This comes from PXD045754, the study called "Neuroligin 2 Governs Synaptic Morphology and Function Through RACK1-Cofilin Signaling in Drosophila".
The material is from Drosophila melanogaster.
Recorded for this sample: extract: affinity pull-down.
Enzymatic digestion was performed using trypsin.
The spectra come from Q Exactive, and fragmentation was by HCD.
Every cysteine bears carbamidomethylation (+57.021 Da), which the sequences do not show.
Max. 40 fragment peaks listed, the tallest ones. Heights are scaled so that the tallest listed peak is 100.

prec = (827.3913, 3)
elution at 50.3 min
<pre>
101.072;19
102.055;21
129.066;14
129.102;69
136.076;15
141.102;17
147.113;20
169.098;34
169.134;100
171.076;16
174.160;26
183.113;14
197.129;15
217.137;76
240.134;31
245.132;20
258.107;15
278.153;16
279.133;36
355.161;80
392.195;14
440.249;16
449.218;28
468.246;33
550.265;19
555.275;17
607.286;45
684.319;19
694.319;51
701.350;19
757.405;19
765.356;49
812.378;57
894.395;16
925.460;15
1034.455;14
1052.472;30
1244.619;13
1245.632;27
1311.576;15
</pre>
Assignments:
- 147.113: y1
- 278.153: y2
- 392.195: y3
- 449.218: y4
- 550.265: y5
- 607.286: y6
- 694.319: y7
- 765.356: y8
- 894.395: y9
- 1052.472: y11
- 1311.576: y14
- 245.132: b2
- 129.102: y1-H2O
- 1034.455: y11-H2O
- 217.137: a2
- 240.134: PAA internal
- 258.107: AAD internal
- 355.161: PAAD internal
- 468.246: PAADL internal
- 555.275: PAADLS internal
- 101.072: imm(Q)
- 102.055: imm(E)
First choice: IMPAADLSEQISTAGTEASGTGNMK (0.99)
Modifications: none | Formula: C101H170N28O40S2 | Calculated mass: 2479.1571 Da | Precursor mass error: -2.0 ppm | Bonds covered: 12 of 24 | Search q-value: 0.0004 | Protein match: Glycogen phosphorylase (Glyp, Q9XTL9) | Residues: 657-681 | Taxon: Drosophila melanogaster | Precursor neutral mass: 2479.152 Da | Stretches of unproven order: I1-M2, P3-I11, S12-A14, G15-T16